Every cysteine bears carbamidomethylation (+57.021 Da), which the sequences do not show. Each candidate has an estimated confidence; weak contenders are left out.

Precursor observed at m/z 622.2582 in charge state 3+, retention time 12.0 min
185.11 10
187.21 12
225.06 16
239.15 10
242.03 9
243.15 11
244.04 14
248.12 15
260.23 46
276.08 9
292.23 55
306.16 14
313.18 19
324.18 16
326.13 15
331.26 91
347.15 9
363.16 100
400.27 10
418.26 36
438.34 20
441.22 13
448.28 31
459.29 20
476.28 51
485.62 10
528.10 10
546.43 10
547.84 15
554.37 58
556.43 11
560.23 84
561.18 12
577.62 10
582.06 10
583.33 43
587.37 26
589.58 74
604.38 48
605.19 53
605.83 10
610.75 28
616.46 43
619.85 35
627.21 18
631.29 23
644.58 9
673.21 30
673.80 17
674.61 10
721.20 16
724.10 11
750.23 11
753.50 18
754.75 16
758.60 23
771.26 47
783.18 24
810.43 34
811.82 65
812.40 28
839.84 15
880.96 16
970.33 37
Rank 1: VSHTSDMHCGYGDSPSK
Assignment confidence: confident
Other possibilities: none close
Molecular formula: C75H113N23O29S2 | Mass error: +0.6 ppm | Backbone bonds with an ion: 10 of 16 | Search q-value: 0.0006 | Protein: Adenylyl cyclase-associated protein 1 (Cap1, P40124) | Residues: 21-37 | Termini: one end was not made by the enzyme | Order not shown by the fragments: T4-D6, Y11-D13, P15-K17
Ions assigned:
y3	331.26
y15^3+	560.23
y16^3+	589.58
y10^2+	554.37
y14^2+	771.26
p-H2O^3+	616.46
y9	970.33
y4	418.26
y11^2+	619.85
y8	810.43
b8^2+	448.28
y7	753.50
b3	324.18
b10-H2O^2+	547.84
y15^2+	839.84
b3-H2O	306.16
b2	187.21
y4-H2O	400.27

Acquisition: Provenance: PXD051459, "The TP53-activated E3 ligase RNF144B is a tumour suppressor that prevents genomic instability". Sample: Mus musculus. Conditions of this sample: material: oncogene-expressing (E1A, HRas G12V) mouse embryonic fibroblasts; genotype: Rnf144b knockdown (shRNA); medium: DMEM with 10% FBS. The protease here was trypsin. Tandem mass spectra were obtained on Orbitrap Eclipse by means of HCD fragmentation. Fragment m/z values are accurate only to about 0.5.